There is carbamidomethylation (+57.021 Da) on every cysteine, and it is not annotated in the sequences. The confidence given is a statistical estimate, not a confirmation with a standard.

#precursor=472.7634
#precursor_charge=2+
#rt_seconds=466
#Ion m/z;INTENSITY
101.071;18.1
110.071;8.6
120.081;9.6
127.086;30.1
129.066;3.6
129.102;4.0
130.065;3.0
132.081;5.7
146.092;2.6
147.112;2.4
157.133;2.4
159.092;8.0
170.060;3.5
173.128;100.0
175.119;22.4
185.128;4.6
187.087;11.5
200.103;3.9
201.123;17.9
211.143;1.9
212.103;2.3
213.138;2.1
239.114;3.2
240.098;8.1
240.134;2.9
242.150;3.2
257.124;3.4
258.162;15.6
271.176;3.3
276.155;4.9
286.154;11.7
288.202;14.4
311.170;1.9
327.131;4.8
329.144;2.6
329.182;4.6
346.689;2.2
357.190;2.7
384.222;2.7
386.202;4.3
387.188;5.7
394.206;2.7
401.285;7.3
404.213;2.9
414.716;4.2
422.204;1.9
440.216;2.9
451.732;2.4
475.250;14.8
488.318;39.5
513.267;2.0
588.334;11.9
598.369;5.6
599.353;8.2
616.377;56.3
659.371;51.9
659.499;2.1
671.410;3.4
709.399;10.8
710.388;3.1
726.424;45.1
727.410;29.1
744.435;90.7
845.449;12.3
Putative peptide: VWALAQEK
Assignment confidence: firm
Competing matches: n/a
Elemental formula: C44H69N11O12; Monoisotopic mass: 943.5127 Da; Precursor mass error: -0.5 ppm; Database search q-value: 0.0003; Neutral mass: 943.512 Da; Order not shown by the fragments: none
Annotation:
mz,ion
147.11,y_1
276.16,y_2
404.21,y_3
475.25,y_4
588.33,y_5
659.37,y_6
845.45,y_7
286.15,b_2
357.19,b_3
129.10,y_1-18
386.20,y_3-18
387.19,y_3-17
414.72,y_7-17^2+
258.16,a_2
101.07,immonium Q
159.09,immonium W

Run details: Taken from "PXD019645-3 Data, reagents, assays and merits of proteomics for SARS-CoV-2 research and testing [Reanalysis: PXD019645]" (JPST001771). The sample: material: cells. The digestion used trypsin. Mass spectrometer: Orbitrap Fusion Lumos.